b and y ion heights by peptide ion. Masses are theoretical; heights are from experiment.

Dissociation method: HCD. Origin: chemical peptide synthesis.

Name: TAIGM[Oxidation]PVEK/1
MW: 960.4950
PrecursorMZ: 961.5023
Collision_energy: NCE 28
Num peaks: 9
173.092 2 b2
276.155 7 y2
343.198 5 b4
472.277 100 y4
490.233 11 b5
676.333 17 y6
686.354 8 b7
789.417 12 y7
815.397 6 b8

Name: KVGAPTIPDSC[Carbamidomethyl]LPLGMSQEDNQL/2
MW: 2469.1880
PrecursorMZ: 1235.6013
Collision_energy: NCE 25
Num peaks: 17
356.229 19 b4
374.203 4 y3
554.330 7 b6
618.273 4 y5
667.414 100 b7
746.332 4 y6
833.364 9 y7
879.493 8 b9
991.490 5 b19 2+
1021.425 10 y9
1049.003 6 b20 2+
1106.025 8 b21 2+
1126.556 5 b11
1170.054 28 b22 2+
1231.562 41 y11
1239.640 38 b12
1449.777 8 b14

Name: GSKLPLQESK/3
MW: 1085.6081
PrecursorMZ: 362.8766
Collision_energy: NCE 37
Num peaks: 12
145.061 8 b2
147.113 50 y1
234.145 77 y2
242.150 13 b5 2+
273.156 20 b3
363.187 13 y3
386.240 100 b4
483.293 21 b5
491.246 9 y4
596.377 1 b6
604.330 8 y5
701.383 8 y6

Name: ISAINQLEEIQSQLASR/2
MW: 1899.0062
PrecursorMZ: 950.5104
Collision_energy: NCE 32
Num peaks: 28
175.119 9 y1
201.123 8 b2
262.151 18 y2
272.160 42 b3
333.188 27 y3
385.245 8 b4
446.272 19 y4
499.287 9 b5
574.331 12 y5
627.346 15 b6
661.363 45 y6
701.370 1 y12 2+
740.430 5 b7
758.392 1 y13 2+
789.421 59 y7
814.934 1 y14 2+
869.473 3 b8
902.505 42 y8
998.515 5 b9
1031.548 51 y9
1111.599 1 b10
1160.591 100 y10
1239.658 1 b11
1273.675 70 y11
1401.733 24 y12
1515.776 50 y13
1628.860 4 y14
1699.897 2 y15

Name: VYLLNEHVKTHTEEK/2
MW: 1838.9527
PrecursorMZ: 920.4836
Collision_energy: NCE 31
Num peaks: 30
147.113 5 y1
263.139 100 b2
276.155 21 y2
376.223 63 b3
405.198 13 y3
489.307 8 b4
506.246 28 y4
554.791 6 y9 2+
643.305 21 y5
676.334 18 y11 2+
718.388 7 b12 2+
732.393 8 b6
732.876 38 y12 2+
744.352 38 y6
782.910 15 b13 2+
789.418 49 y13 2+
847.431 32 b14 2+
869.452 36 b7
870.949 23 y14 2+
872.447 43 y7
968.520 35 b8
971.516 31 y8
1096.615 13 b9
1108.575 41 y9
1237.617 23 y10
1334.722 14 b11
1351.660 50 y11
1464.744 25 y12
1564.812 6 b13
1577.828 9 y13

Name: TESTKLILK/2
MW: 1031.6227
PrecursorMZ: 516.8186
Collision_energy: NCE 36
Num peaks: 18
147.113 65 y1
231.098 77 b2
260.197 43 y2
318.130 6 b3
358.257 2 y6 2+
373.281 19 y3
401.773 22 y7 2+
419.177 2 b4
466.295 8 y8 2+
486.365 26 y4
547.272 10 b5
614.460 21 y5
660.356 28 b6
715.508 23 y6
773.440 21 b7
802.540 100 y7
886.524 6 b8
931.582 12 y8

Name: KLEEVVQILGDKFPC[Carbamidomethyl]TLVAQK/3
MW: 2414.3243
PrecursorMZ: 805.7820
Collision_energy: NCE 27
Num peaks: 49
147.113 11 y1
242.186 11 b2
275.171 13 y2
346.208 28 y3
371.229 9 b3
413.737 6 b7 2+
445.277 10 y4
458.750 19 y8 2+
470.279 4 b8 2+
500.271 6 b4
532.284 16 y9 2+
558.361 3 y5
596.331 17 y10 2+
599.340 15 b5
653.845 3 y11 2+
659.409 4 y6
676.893 3 b12 2+
682.356 16 y12 2+
698.408 18 b6
738.898 13 y13 2+
750.427 63 b13 2+
795.440 10 y14 2+
798.953 3 b14 2+
819.439 6 y7
826.467 24 b7
859.469 14 y15 2+
878.969 2 b15 2+
909.003 26 y16 2+
916.492 100 y8
929.493 9 b16 2+
939.551 32 b8
958.537 14 y17 2+
986.035 12 b17 2+
1023.059 20 y18 2+
1035.569 14 b18 2+
1052.635 17 b9
1063.560 35 y9
1071.087 9 b19 2+
1087.580 64 y19 2+
1109.656 5 b10
1135.117 8 b20 2+
1144.122 56 y20 2+
1191.655 4 y10
1224.683 16 b11
1306.682 3 y11
1352.778 7 b12
1363.704 15 y12
1476.788 5 y13
1499.847 2 b13

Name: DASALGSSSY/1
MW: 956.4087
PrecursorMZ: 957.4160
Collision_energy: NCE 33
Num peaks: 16
182.081 18 y1
187.071 32 b2
269.113 40 y2
274.103 61 b3
345.140 100 b4
356.145 14 y3
443.177 7 y4
458.225 47 b5
500.199 7 y5
515.246 26 b6
602.278 13 b7
613.283 27 y6
684.320 5 y7
689.310 3 b8
771.352 1 y8
776.342 2 b9

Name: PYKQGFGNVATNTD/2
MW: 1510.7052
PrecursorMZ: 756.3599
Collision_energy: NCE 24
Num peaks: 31
134.045 3 y1
235.092 62 y2
261.123 58 b2
349.135 55 y3
389.218 42 b3
446.719 3 b8 2+
450.183 53 y4
496.253 9 b9 2+
517.277 41 b4
521.220 53 y5
531.772 10 b10 2+
574.298 17 b5
582.296 23 b11 2+
620.289 16 y6
639.317 92 b12 2+
689.841 100 b13 2+
707.833 13 y13 2+
721.367 46 b6
734.332 16 y7
778.388 10 b7
791.353 18 y8
892.431 30 b8
938.421 7 y9
991.500 84 b9
995.443 18 y10
1062.537 87 b10
1123.501 18 y11
1163.584 52 b11
1251.596 33 y12
1277.627 17 b12
1414.660 10 y13